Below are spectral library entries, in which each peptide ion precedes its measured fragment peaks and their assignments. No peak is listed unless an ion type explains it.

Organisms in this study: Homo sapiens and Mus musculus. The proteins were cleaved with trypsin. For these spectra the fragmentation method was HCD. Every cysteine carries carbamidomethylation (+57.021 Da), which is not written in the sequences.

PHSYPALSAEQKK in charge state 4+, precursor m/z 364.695
110.071 38 imm(H)
129.102 44 y1-H2O
130.087 12 y1-NH3
131.081 20 int(SA-CO)
136.075 82 imm(Y)
141.102 25 int(PA-CO)
147.112 22 y1
157.133 34 int(AL-CO)
159.076 10 int(SA)
169.097 24 int(PA)
173.129 11 int(LS-CO)
185.129 11 int(AL)
201.124 8 int(LS)
225.098 5 int(HS)
235.118 100 b2
257.654 7 y4-H2O^2+
275.207 15 y2
288.119 6 int(SAE)
302.177 10 y5^2+
304.140 10 b3-H2O
322.150 23 b3
324.521 27 y9^3+
345.692 41 y6^2+
402.233 28 y7^2+
403.265 9 y3
437.751 13 y8^2+
457.219 10 a4
467.201 24 b4-H2O
485.213 51 b4
514.297 9 y4-H2O
532.311 17 y4
603.344 24 y5
635.296 5 b6-H2O
653.308 8 b6
690.377 72 y6
803.454 15 y7
874.497 11 y8
Reliability: 0.99

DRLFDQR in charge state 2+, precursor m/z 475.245
112.086 6 imm(R-NH3)
120.080 5 imm(F)
158.092 4 y1-NH3
175.119 22 y1
255.109 13 b2-NH3
272.135 6 b2
285.167 4 y2-H2O
286.149 5 y2-NH3
303.177 100 y2
368.195 5 b3-NH3
417.732 20 y6^2+
466.731 6 prec-NH3^2+
532.288 17 b4
565.270 5 y4
647.313 79 b5
678.357 9 y5
775.369 5 b6
Reliability: 0.99

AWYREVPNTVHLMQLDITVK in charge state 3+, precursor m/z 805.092
110.071 65 imm(H)
129.102 23 y1-H2O
130.086 24 y1-NH3
147.113 42 y1
159.091 6 imm(W)
201.124 6 int(TV)
212.104 6 int(PN)
242.150 7 int(QL)
246.181 22 y2
251.150 11 int(HL)
258.123 6 b2
313.149 8 int(PNT)
347.229 19 y3
460.313 21 y4
550.269 8 b9-H2O^2+
559.274 21 b9^2+
599.335 56 y10^2+
677.337 68 b11^2+
706.326 8 b5
733.876 29 b12^2+
799.082 17 prec-H2O^3+
799.417 34 prec-NH3^3+
816.473 11 y7
863.431 27 b14^2+
919.968 11 b15^2+
920.468 14 b15^2+ 13C
947.520 46 y8
968.971 6 b16-NH3^2+
977.484 100 b16^2+
1016.490 11 b8
1034.037 18 b17^2+
1060.610 39 y9
1075.555 29 b18-H2O^2+
1076.037 26 b18-NH3^2+
1084.545 11 b18^2+
1085.050 20 b18^2+ 13C
1099.525 11 b9-H2O
1117.545 23 b9
1125.072 6 b19-H2O^2+
1188.620 29 a10
1197.668 36 y10
1216.611 72 b10
Reliability: 0.99

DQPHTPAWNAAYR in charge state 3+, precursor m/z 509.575
110.071 22 imm(H)
136.075 17 imm(Y)
159.091 100 imm(W)
175.119 35 y1
227.066 11 b2-NH3
231.096 31 b4-NH3^2+
244.091 22 b2
336.165 15 int(PHT)
338.181 12 y2
409.218 40 y3
480.256 60 y4
577.274 17 y5-NH3
579.252 22 b5
594.299 75 y5
747.343 36 b7
763.359 13 y6-NH3
780.377 18 y6
851.413 9 y7
931.441 13 y8-NH3
948.470 25 y8
1049.520 13 y9
Reliability: 0.99